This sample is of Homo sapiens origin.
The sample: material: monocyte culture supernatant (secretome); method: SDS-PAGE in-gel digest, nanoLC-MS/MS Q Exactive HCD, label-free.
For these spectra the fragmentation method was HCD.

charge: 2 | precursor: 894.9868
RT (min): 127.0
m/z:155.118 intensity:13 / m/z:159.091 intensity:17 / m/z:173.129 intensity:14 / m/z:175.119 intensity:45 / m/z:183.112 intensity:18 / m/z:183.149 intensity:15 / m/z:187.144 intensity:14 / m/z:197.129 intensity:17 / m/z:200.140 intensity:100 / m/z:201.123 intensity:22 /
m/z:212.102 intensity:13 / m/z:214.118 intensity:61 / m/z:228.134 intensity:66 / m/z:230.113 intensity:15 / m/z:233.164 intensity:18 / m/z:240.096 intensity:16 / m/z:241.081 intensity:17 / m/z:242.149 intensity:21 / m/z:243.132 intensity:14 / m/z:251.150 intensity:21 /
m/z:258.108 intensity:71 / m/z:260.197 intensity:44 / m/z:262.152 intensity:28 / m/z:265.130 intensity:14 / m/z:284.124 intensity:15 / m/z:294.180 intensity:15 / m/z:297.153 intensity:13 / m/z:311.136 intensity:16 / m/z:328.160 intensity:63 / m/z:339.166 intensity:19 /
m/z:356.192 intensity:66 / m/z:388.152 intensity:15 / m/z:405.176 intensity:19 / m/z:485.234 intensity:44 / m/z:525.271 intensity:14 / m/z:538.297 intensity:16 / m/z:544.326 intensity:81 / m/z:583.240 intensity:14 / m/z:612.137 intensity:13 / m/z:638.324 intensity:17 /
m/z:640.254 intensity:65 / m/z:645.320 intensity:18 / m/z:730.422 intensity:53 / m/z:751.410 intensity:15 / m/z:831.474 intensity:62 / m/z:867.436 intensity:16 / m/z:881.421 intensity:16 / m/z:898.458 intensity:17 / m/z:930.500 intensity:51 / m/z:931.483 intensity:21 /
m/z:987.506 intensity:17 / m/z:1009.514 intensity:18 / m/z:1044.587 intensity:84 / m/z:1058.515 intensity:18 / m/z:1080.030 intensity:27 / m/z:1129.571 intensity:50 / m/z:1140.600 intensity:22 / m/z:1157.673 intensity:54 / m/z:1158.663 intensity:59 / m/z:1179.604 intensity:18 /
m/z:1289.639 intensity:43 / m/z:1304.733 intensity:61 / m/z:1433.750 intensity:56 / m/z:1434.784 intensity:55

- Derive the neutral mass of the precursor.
  A neutral mass of 1787.959 Da follows from (m/z − 1.00728) × 2.

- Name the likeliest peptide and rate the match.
  1. NLQEFLNVTSVHLFK (99%)

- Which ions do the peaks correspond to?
    200.140 a2
  228.134 b2
  294.180 y2
  339.166 b3-NH3
  356.192 b3
  405.176 int. QEF
  485.234 b4
  544.326 y4
  730.422 y6
  831.474 y7
  1044.587 y9
  1157.673 y10
  1304.733 y11

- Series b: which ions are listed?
  b2, b3 and b4.

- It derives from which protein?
  Coagulation factor XIII A chain (F13A1, P00488), residues 41 to 55.

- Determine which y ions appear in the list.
  y2, y4, y6, y7, y9, y10 and y11.

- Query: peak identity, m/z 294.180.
  m/z 294.180 is assigned as y2, that is, the last 2 residues (FK), charge 1+.